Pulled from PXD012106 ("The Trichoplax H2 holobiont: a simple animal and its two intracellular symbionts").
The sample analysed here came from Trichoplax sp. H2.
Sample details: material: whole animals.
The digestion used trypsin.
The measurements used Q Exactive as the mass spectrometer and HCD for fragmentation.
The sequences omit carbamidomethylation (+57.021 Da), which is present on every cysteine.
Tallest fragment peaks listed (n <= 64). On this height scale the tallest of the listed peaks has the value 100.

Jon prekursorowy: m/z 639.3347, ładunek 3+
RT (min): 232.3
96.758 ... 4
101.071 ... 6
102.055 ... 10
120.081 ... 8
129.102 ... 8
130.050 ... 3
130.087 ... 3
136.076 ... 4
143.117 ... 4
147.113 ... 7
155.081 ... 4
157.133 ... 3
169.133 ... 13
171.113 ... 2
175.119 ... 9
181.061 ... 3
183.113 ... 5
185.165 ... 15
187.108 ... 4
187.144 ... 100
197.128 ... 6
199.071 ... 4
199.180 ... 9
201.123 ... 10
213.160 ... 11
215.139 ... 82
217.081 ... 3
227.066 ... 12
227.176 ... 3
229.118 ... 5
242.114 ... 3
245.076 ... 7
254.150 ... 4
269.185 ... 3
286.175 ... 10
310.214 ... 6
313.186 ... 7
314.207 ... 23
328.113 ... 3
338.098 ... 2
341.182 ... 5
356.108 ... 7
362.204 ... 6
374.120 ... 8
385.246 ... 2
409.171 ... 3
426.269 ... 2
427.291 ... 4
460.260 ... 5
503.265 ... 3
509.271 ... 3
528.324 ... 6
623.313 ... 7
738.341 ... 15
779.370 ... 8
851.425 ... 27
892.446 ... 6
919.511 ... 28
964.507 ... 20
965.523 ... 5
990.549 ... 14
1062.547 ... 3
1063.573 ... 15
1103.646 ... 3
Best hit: EDEVSGPVIAPFFPQKR (highly likely)
Modified residues: none | Calculated monoisotopic mass: 1914.9840 Da | Intensity explained: 20% | Bonds covered: 6 of 16 | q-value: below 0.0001 | Observed mass: 1914.982 Da | Residues the ladder does not order: E1-D2, V4-I9, P11-F13, P14-K16
Peak identities: 101.071 immonium Q, 102.055 a1, 120.081 immonium F, 175.119 y1, 217.081 a2, 227.066 b2-H2O, 245.076 b2, 356.108 b3-H2O, 374.120 b3, 460.260 y7++, 528.324 y4, 919.511 y7, 990.549 y8
Further peaks fit a co-eluting peptide: TLVLLDNFNTK [z=2] - 147.113 y1, 215.139 b2, 314.207 b3, 362.204 y3, 427.291 b4, 509.271 y4, 623.313 y5, 738.341 y6, 851.425 y7, 964.507 y8, 1063.573 y9